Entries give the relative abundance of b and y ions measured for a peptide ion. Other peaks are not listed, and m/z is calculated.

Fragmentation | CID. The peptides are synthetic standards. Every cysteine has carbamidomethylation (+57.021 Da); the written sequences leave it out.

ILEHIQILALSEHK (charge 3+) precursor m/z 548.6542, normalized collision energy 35
mz=1038.5942; height=20; ann=y9
mz=1031.6248; height=90; ann=b9
mz=960.5877; height=50; ann=b8
mz=910.5356; height=30; ann=y8
mz=847.5036; height=300; ann=b7
mz=797.4516; height=120; ann=y7
mz=765.9355; height=340; ann=y13²⁺
mz=749.4248; height=80; ann=b13²⁺
mz=734.4196; height=140; ann=b6
mz=709.3936; height=999; ann=y12²⁺
mz=684.3675; height=480; ann=y6
mz=644.8723; height=220; ann=y11²⁺
mz=613.3304; height=220; ann=y5
mz=606.3610; height=20; ann=b5
mz=576.3428; height=50; ann=y10²⁺
mz=572.8581; height=10; ann=b10²⁺
mz=519.8007; height=20; ann=y9²⁺
mz=516.3160; height=90; ann=b9²⁺
mz=500.2463; height=240; ann=y4
mz=493.2769; height=30; ann=b4
mz=480.7975; height=100; ann=b8²⁺
mz=455.7715; height=30; ann=y8²⁺
mz=424.2554; height=90; ann=b7²⁺
mz=413.2143; height=30; ann=y3
mz=399.2294; height=70; ann=y7²⁺
mz=367.7134; height=40; ann=b6²⁺
mz=356.2180; height=10; ann=b3
mz=342.6874; height=40; ann=y6²⁺
mz=307.1689; height=30; ann=y5²⁺
mz=284.1717; height=30; ann=y2
mz=227.1754; height=70; ann=b2

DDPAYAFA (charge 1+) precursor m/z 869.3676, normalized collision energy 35
mz=780.3199; height=999; ann=b7
mz=754.3406; height=10; ann=y7
mz=639.3137; height=150; ann=y6
mz=633.2515; height=539; ann=b6
mz=562.2144; height=170; ann=b5
mz=471.2238; height=20; ann=y4
mz=399.1510; height=20; ann=b4

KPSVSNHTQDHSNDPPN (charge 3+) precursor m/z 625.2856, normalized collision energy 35
mz=1094.5225; height=10; ann=b10
mz=873.3773; height=100; ann=y16²⁺
mz=824.8510; height=30; ann=y15²⁺
mz=822.8717; height=270; ann=b15²⁺
mz=774.3453; height=999; ann=b14²⁺
mz=750.3893; height=20; ann=b7
mz=716.8318; height=50; ann=b13²⁺
mz=659.8104; height=20; ann=b12²⁺
mz=616.2944; height=10; ann=b11²⁺
mz=613.3304; height=60; ann=b6
mz=547.7649; height=20; ann=b10²⁺
mz=442.1932; height=20; ann=y4
mz=426.2221; height=20; ann=b8²⁺
mz=327.1663; height=430; ann=y3
mz=230.1135; height=100; ann=y2

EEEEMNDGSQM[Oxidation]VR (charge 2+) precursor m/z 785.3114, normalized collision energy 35
mz=1395.5039; height=200; ann=b12
mz=1311.5304; height=90; ann=y11
mz=1296.4354; height=30; ann=b11
mz=1182.4878; height=230; ann=y10
mz=1149.4000; height=80; ann=b10
mz=1053.4452; height=430; ann=y9
mz=1021.3415; height=50; ann=b9
mz=934.3094; height=40; ann=b8
mz=922.4047; height=999; ann=y8
mz=877.2880; height=200; ann=b7
mz=808.3618; height=549; ann=y7
mz=762.2610; height=190; ann=b6
mz=693.3348; height=829; ann=y6
mz=656.2688; height=320; ann=y11²⁺
mz=648.2181; height=180; ann=b5
mz=636.3134; height=320; ann=y5
mz=591.7476; height=80; ann=y10²⁺
mz=549.2814; height=310; ann=y4
mz=527.2263; height=70; ann=y9²⁺
mz=517.1777; height=130; ann=b4
mz=421.2228; height=260; ann=y3
mz=404.6845; height=10; ann=y7²⁺
mz=388.1351; height=80; ann=b3
mz=347.1711; height=10; ann=y6²⁺
mz=274.1874; height=110; ann=y2
mz=259.0925; height=110; ann=b2

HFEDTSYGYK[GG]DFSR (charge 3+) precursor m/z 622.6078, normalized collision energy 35
mz=1236.5643; height=30; ann=y9
mz=1149.5323; height=40; ann=y8
mz=1100.4320; height=260; ann=b9
mz=986.4690; height=569; ann=y7
mz=937.3687; height=430; ann=b8
mz=929.4476; height=230; ann=y6
mz=880.3472; height=400; ann=b7
mz=864.8787; height=310; ann=y13²⁺
mz=846.3522; height=90; ann=b13²⁺
mz=802.8362; height=100; ann=b12²⁺
mz=791.3444; height=280; ann=y12²⁺
mz=766.3842; height=779; ann=y5
mz=729.3021; height=360; ann=b11²⁺
mz=726.8231; height=110; ann=y11²⁺
mz=717.2839; height=519; ann=b6
mz=671.7886; height=150; ann=b10²⁺
mz=669.3097; height=420; ann=y10²⁺
mz=630.2518; height=100; ann=b5
mz=575.2698; height=739; ann=y8²⁺
mz=550.7196; height=30; ann=b9²⁺
mz=529.2042; height=390; ann=b4
mz=524.2463; height=999; ann=y4
mz=493.7382; height=879; ann=y7²⁺
mz=469.1880; height=100; ann=b8²⁺
mz=465.2274; height=529; ann=y6²⁺
mz=414.1772; height=30; ann=b3
mz=409.2194; height=539; ann=y3
mz=383.6957; height=450; ann=y5²⁺
mz=359.1456; height=20; ann=b6²⁺
mz=315.6295; height=10; ann=b5²⁺
mz=285.1346; height=190; ann=b2
mz=262.6268; height=30; ann=y4²⁺
mz=262.1510; height=150; ann=y2
mz=175.1190; height=10; ann=y1

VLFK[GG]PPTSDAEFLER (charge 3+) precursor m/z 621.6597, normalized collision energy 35
mz=1261.6060; height=100; ann=y11
mz=966.4527; height=20; ann=y8
mz=882.4518; height=30; ann=y14²⁺
mz=879.4207; height=20; ann=y7
mz=825.9097; height=999; ann=y13²⁺
mz=780.4089; height=20; ann=b13²⁺
mz=764.3937; height=30; ann=y6
mz=752.3755; height=170; ann=y12²⁺
mz=723.8668; height=20; ann=b12²⁺
mz=693.3566; height=70; ann=y5
mz=650.3326; height=50; ann=b11²⁺
mz=631.3066; height=609; ann=y11²⁺
mz=602.3660; height=280; ann=b4
mz=585.8113; height=40; ann=b10²⁺
mz=582.7802; height=50; ann=y10²⁺
mz=564.3140; height=90; ann=y4
mz=550.2928; height=10; ann=b9²⁺
mz=483.7300; height=10; ann=y8²⁺
mz=417.2456; height=40; ann=y3
mz=360.2282; height=20; ann=b3
mz=304.1616; height=20; ann=y2
mz=213.1598; height=120; ann=b2

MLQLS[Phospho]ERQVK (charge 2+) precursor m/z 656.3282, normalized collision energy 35
mz=1180.6085; height=30; ann=y9
mz=1165.5436; height=519; ann=b9
mz=1067.5245; height=639; ann=y8
mz=1066.4751; height=200; ann=b8
mz=939.4659; height=500; ann=y7
mz=938.4165; height=170; ann=b7
mz=826.3818; height=769; ann=y6
mz=782.3154; height=80; ann=b6
mz=659.3835; height=50; ann=y5
mz=590.8079; height=260; ann=y9²⁺
mz=583.2754; height=110; ann=b9²⁺
mz=533.7412; height=400; ann=b8²⁺
mz=530.3409; height=999; ann=y4
mz=486.2745; height=789; ann=b4
mz=469.7119; height=90; ann=b7²⁺
mz=374.2398; height=240; ann=y3
mz=373.1904; height=879; ann=b3
mz=330.1954; height=30; ann=y5²⁺
mz=246.1812; height=110; ann=y2
mz=245.1318; height=230; ann=b2

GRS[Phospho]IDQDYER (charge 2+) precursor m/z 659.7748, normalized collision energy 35
mz=1144.4307; height=110; ann=b9
mz=1105.4198; height=50; ann=y8
mz=1015.3881; height=40; ann=b8
mz=938.4214; height=170; ann=y7
mz=852.3248; height=440; ann=b7
mz=825.3373; height=260; ann=y6
mz=737.2978; height=80; ann=b6
mz=710.3104; height=809; ann=y5
mz=631.2641; height=20; ann=y9²⁺
mz=609.2392; height=619; ann=b5
mz=582.2518; height=100; ann=y4
mz=494.2123; height=10; ann=b4
mz=467.2249; height=999; ann=y3
mz=413.1723; height=10; ann=y6²⁺
mz=381.1282; height=60; ann=b3
mz=304.1616; height=30; ann=y2
mz=214.1299; height=30; ann=b2

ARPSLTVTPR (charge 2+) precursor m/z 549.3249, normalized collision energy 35
mz=923.5309; height=20; ann=b9
mz=870.5043; height=999; ann=y8
mz=826.4781; height=260; ann=b8
mz=773.4516; height=50; ann=y7
mz=725.4304; height=80; ann=b7
mz=686.4196; height=60; ann=y6
mz=626.3621; height=20; ann=b6
mz=573.3355; height=90; ann=y5
mz=525.3143; height=20; ann=b5
mz=513.8063; height=30; ann=y9²⁺
mz=472.2878; height=40; ann=y4
mz=435.7558; height=170; ann=y8²⁺
mz=413.7427; height=30; ann=b8²⁺
mz=373.2194; height=30; ann=y3
mz=272.1717; height=40; ann=y2
mz=228.1455; height=190; ann=b2
mz=175.1190; height=30; ann=y1

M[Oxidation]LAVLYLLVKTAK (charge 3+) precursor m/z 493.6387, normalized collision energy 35
mz=935.5924; height=10; ann=y8
mz=820.4637; height=30; ann=b7
mz=772.5291; height=30; ann=y7
mz=707.3796; height=40; ann=b6
mz=666.4367; height=150; ann=y12²⁺
mz=659.4450; height=70; ann=y6
mz=609.8947; height=999; ann=y11²⁺
mz=574.3761; height=400; ann=y10²⁺
mz=546.3610; height=70; ann=y5
mz=544.3163; height=20; ann=b5
mz=524.8419; height=150; ann=y9²⁺
mz=468.2999; height=130; ann=y8²⁺
mz=447.2926; height=40; ann=y4
mz=431.2323; height=40; ann=b4
mz=386.7682; height=40; ann=y7²⁺
mz=332.1638; height=70; ann=b3
mz=330.2262; height=40; ann=y6²⁺
mz=319.1976; height=30; ann=y3
mz=261.1267; height=120; ann=b2

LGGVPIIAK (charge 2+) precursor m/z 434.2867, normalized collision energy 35
mz=754.4822; height=230; ann=y8
mz=721.4607; height=20; ann=b8
mz=697.4607; height=310; ann=y7
mz=650.4236; height=20; ann=b7
mz=640.4392; height=30; ann=y6
mz=541.3708; height=999; ann=y5
mz=537.3395; height=10; ann=b6
mz=424.2554; height=10; ann=b5
mz=331.2340; height=10; ann=y3
mz=327.2027; height=360; ann=b4
mz=271.1891; height=10; ann=y5²⁺
mz=228.1343; height=80; ann=b3
mz=218.1499; height=20; ann=y2
mz=171.1128; height=110; ann=b2

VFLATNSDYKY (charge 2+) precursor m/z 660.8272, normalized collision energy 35
mz=1221.5786; height=40; ann=y10
mz=1139.5731; height=380; ann=b10
mz=1074.5103; height=999; ann=y9
mz=1011.4782; height=450; ann=b9
mz=961.4261; height=829; ann=y8
mz=890.3890; height=679; ann=y7
mz=848.4149; height=210; ann=b8
mz=789.3414; height=300; ann=y6
mz=733.3879; height=40; ann=b7
mz=675.2985; height=150; ann=y5
mz=646.3559; height=80; ann=b6
mz=611.2930; height=130; ann=y10²⁺
mz=588.2664; height=90; ann=y4
mz=570.2902; height=150; ann=b10²⁺
mz=537.7587; height=280; ann=y9²⁺
mz=532.3130; height=90; ann=b5
mz=473.2395; height=270; ann=y3
mz=431.2653; height=210; ann=b4
mz=360.2282; height=390; ann=b3
mz=310.1761; height=320; ann=y2
mz=247.1441; height=609; ann=b2

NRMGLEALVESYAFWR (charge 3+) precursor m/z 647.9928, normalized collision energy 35
mz=1057.5101; height=102; ann=y8
mz=984.5295; height=77; ann=b9
mz=958.4418; height=333; ann=y7
mz=914.4642; height=26; ann=y15²⁺
mz=885.4611; height=230; ann=b8
mz=884.4298; height=384; ann=b15²⁺
mz=829.3992; height=307; ann=y6
mz=791.3901; height=717; ann=b14²⁺
mz=772.3770; height=154; ann=b7
mz=770.8934; height=26; ann=y13²⁺
mz=742.3671; height=359; ann=y5
mz=717.8559; height=999; ann=b13²⁺
mz=701.3399; height=51; ann=b6
mz=685.8406; height=26; ann=y11²⁺
mz=682.3373; height=359; ann=b12²⁺
mz=621.3193; height=102; ann=y10²⁺
mz=600.8057; height=307; ann=b11²⁺
mz=585.8007; height=77; ann=y9²⁺
mz=579.3038; height=563; ann=y4
mz=572.2973; height=77; ann=b5
mz=557.2897; height=461; ann=b10²⁺
mz=529.2587; height=128; ann=y8²⁺
mz=508.2667; height=538; ann=y3
mz=492.7684; height=461; ann=b9²⁺
mz=479.7245; height=77; ann=y7²⁺
mz=443.2342; height=230; ann=b8²⁺
mz=415.2032; height=26; ann=y6²⁺
mz=386.6922; height=51; ann=b7²⁺
mz=361.1983; height=359; ann=y2
mz=351.1736; height=51; ann=b6²⁺